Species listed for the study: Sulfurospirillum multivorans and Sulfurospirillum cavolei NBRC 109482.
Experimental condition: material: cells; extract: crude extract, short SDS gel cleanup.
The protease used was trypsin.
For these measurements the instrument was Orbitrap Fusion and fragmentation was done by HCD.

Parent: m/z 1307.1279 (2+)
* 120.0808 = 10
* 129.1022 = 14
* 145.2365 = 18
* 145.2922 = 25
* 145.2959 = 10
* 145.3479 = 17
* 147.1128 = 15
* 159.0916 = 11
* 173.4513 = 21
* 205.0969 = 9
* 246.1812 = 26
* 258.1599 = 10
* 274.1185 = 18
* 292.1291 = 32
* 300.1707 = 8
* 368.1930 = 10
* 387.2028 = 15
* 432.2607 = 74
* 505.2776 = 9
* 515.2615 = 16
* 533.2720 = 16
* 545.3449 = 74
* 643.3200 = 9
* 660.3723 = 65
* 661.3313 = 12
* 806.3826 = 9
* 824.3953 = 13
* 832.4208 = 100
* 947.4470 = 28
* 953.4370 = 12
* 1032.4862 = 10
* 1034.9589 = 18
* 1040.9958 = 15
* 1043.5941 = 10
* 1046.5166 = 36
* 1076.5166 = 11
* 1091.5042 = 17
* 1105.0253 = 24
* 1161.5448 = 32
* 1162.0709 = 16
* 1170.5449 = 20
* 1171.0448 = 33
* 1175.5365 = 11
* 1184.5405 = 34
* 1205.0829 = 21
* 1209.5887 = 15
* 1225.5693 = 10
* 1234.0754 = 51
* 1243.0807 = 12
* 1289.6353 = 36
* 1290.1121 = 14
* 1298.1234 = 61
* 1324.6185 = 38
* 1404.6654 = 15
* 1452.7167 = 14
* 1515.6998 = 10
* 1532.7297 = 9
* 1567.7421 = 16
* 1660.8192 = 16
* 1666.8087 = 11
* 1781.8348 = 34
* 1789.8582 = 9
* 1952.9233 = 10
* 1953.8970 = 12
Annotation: 147.11 = y1 +K, 246.18 = y2 +V, 432.26 = y3 +W, 545.34 = y4 +L, 660.37 = y5 +D, 832.42 = y7 +GD, 947.45 = y8 +D, 1046.52 = y9 +V, 1161.54 = y10 +D, 1289.64 = y11 +K, 1404.67 = y12 +D, 1532.73 = y13 +Q, 1660.82 = y14 +K, 1789.86 = y15 +E, 1952.92 = y16 +Y, 1041.00 = y17²⁺ +Q, 1076.52 = y18²⁺ +A, 1105.03 = y19²⁺ +G, 1205.08 = y21²⁺ +SL, 205.10 = b2 +GF, 292.13 = b3 +S, 533.27 = b6 +LGA, 661.33 = b7 +Q, 824.40 = b8 +Y, 953.44 = b9 +E, 1209.59 = b11 +KQ, 1324.62 = b12 +D, 1452.72 = b13 +K, 1567.74 = b14 +D, 1666.81 = b15 +V, 1781.83 = b16 +D, 1953.90 = b18 +GD, 1034.96 = b19²⁺ +D, 1091.50 = b20²⁺ +L, 1184.54 = b21²⁺ +W, 1234.08 = b22²⁺ +V, 129.10 = y1-H2O, 1515.70 = y13-NH3, 1032.49 = y17-NH3²⁺, 274.12 = b3-H2O, 387.20 = b4-H2O, 515.26 = b6-H2O, 643.32 = b7-H2O, 806.38 = b8-H2O, 1175.54 = b21-H2O²⁺, 1225.57 = b22-NH3²⁺, 505.28 = a6, 1298.12 = precursor-H2O²⁺, 300.17 = internal LW, 120.08 = immonium F, 159.09 = immonium W
Interpretation: GFSLGAQYEKQDKDVDGDDLWVK
Reliability: near certain, 99%
Other candidates: none close
Mods: none; Chemical formula: C116H173N29O40; Share of listed intensity explained: 85%; Cleavages seen: 20 of 22; Protein: Outer membrane porin (SMUL_0636, A0AA86AJX8); Location: 401-423; Neutral mass: 2612.241 Da; Residues the ladder does not order: G1-F2, G17-D18